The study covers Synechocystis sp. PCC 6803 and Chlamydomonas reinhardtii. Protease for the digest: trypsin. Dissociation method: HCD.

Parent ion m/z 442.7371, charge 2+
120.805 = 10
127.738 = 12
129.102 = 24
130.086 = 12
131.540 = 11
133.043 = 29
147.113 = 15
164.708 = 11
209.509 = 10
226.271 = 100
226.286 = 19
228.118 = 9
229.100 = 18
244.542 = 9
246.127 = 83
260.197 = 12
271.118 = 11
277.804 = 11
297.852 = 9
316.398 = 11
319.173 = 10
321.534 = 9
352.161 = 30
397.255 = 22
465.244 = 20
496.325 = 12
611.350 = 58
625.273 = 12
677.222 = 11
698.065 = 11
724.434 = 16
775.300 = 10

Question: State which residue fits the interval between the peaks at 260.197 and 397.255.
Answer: Observed difference: 137.058. Matching residue: histidine (H). Residue mass: 137.059.

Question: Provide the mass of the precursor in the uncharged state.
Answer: The neutral mass is 883.460 Da, from (m/z − 1.00728) × 2.

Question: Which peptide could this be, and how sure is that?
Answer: IC[+57.0215]DVHIK, 98%

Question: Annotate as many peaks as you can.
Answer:
mz,ion
147.113,y1
260.197,y2
397.255,y3
496.325,y4
611.350,y5
625.273,b5
129.102,y1-H2O
130.086,y1-NH3
246.127,a2
352.161,int DVH
465.244,int DVHI
133.043,Imm-C(cam)

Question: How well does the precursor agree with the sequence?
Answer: The m/z calculates to 442.7366, so the error is +1.2 ppm.

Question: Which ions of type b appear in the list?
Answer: b5.